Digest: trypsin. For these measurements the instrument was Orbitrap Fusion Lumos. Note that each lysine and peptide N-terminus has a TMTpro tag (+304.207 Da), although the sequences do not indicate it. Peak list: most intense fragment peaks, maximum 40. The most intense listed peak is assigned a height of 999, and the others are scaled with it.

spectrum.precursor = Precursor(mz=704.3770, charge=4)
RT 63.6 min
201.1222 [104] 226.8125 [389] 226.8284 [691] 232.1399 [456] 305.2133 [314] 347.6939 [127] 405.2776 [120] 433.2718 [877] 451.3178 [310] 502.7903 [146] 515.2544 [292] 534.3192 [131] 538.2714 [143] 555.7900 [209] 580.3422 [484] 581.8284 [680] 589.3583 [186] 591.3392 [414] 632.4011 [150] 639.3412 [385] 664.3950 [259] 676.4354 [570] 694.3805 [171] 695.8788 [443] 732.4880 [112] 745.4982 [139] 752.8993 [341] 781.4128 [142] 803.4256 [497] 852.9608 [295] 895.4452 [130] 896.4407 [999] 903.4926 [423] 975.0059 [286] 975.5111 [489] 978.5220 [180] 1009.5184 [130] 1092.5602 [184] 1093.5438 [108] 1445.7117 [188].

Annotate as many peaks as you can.
232.1399: y2; 515.2544: y5; 502.7903: y7^2+; 581.8284: y9^2+; 639.3412: y10^2+; 695.8788: y11^2+; 752.8993: y12^2+; 803.4256: y13^2+; 852.9608: y14^2+; 903.4926: y15^2+; 433.2718: b1; 580.3422: b2; 694.3805: b3; 781.4128: b4; 896.4407: b5; 1009.5184: b6; 1092.5602: b7-H2O; 1093.5438: b7-NH3; 405.2776: a1; 201.1222: TV internal; 305.2133: cleaved tag

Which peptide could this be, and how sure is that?
QFNSDITVTNLDGTGKPAN[Deamidated]GR
Probability: 0.98

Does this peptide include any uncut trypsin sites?
None.

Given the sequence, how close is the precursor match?
By calculation the m/z is 704.3774, which means an error of -0.6 ppm.

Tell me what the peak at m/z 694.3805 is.
The peak at m/z 694.3805 belongs to b3, i.e. the first 3 residues (QFN), charge 1+.

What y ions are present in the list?
y2, y5, y7, y9, y10, y11, y12, y13, y14 and y15.